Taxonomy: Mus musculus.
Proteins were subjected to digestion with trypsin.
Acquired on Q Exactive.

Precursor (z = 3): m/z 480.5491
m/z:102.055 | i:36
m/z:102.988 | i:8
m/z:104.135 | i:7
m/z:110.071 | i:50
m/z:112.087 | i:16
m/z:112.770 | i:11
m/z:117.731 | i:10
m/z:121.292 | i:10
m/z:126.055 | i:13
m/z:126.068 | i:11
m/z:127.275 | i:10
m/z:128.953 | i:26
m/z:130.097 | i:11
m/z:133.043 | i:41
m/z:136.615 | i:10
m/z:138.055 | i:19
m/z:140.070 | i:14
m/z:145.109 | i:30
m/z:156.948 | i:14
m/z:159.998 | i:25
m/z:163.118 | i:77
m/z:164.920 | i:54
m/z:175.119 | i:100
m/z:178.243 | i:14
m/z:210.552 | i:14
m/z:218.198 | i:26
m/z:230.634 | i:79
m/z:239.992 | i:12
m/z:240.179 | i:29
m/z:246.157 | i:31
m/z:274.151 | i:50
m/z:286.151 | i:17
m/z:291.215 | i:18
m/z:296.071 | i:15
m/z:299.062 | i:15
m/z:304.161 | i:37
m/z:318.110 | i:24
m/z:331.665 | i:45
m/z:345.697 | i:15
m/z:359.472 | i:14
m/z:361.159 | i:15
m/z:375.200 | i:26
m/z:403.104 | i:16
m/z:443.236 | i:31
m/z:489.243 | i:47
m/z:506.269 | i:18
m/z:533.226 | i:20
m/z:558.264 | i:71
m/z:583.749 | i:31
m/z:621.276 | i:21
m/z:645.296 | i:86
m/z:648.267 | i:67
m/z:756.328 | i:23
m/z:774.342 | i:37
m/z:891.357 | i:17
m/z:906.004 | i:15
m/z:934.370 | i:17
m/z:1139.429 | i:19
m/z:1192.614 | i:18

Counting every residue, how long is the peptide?
It has 10 residues.

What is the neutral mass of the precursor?
By the relation M = (m/z − 1.00728) × 3, M is 1438.625 Da.

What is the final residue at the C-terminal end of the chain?
Arginine, i.e. R.

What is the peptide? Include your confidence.
(+144.10)-ETNC(+57.02)ESDRER, 99%

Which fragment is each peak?
102.055 immonium E, 112.087 immonium R-NH3, 133.043 immonium C(cam), 145.109 intact tag, 175.119 y1, 230.634 y3++, 246.157 a1, 274.151 b1, 286.151 y2-H2O, 304.161 y2, 331.665 y5++, 375.200 b2, 443.236 y3-NH3, 489.243 b3, 533.226 y8++, 558.264 y4-NH3, 583.749 y9++, 645.296 y5-NH3, 774.342 y6-NH3, 934.370 y7-NH3

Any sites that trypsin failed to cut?
1; cleavage was missed after R8.